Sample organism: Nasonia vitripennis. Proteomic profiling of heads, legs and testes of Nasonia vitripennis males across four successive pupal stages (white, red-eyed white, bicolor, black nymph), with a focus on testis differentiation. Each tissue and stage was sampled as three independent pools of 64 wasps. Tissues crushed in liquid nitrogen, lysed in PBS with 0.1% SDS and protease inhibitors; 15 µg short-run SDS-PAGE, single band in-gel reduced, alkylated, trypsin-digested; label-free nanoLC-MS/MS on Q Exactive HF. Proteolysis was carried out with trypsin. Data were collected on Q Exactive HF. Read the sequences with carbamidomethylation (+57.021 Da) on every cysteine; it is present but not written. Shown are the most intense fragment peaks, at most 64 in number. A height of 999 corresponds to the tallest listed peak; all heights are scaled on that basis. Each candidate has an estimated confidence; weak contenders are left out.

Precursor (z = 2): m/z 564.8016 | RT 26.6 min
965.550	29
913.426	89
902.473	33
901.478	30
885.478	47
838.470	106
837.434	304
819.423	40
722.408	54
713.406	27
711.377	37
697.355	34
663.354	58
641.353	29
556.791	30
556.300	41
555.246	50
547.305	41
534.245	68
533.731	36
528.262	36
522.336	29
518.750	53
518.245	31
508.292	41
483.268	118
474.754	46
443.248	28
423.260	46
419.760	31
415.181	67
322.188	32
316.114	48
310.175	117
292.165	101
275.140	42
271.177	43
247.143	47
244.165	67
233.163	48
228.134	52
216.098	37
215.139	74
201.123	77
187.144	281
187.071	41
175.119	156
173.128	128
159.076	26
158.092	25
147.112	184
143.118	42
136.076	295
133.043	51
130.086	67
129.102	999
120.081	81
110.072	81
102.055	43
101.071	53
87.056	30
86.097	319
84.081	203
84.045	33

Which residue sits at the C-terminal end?
Lysine, K.

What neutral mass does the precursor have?
Evaluating 2 × (m/z − 1.00728) gives 1127.589 Da.

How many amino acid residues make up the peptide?
Number of residues: 9.

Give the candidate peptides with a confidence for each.
1) YKDAEVLYK | 99%

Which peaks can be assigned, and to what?
y(1)-H2O: 129.102
imm(L/I): 86.097
y(7): 837.434
imm(Y): 136.076
imm(K-NH3): 84.081
y(1): 147.112
y(8)^2+: 483.268
y(2): 310.175
b(2): 292.165
int. DAEV: 415.181
y(1)-NH3: 130.086
y(6): 722.408
int. DAE: 316.114
y(3): 423.260
y(8)-NH3^2+: 474.754
imm(E): 102.055
b(2)-NH3: 275.140
b(7): 819.423
imm(E-H2O): 84.045

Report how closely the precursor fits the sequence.
Using the theoretical m/z of 564.8004, one obtains an error of +2.1 ppm.